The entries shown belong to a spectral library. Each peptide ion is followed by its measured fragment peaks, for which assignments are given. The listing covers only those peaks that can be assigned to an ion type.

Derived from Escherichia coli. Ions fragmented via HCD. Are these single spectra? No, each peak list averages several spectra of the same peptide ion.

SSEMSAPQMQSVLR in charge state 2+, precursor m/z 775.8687
157.061 11 b2-H2O
175.072 7 b2
175.119 19 y1
185.165 10 int. VL-CO
199.072 7 int. SE-H2O
213.160 6 int. VL
217.082 6 int. SE
226.119 6 int. PQ
286.103 28 b3-H2O
288.203 11 y2
304.114 23 b3
474.306 6 y4
479.761 10 y8++
602.362 6 y5
733.403 7 y6
958.514 100 y8
1029.551 18 y9
1116.583 26 y10
1247.624 6 y11
Est. probability: 99%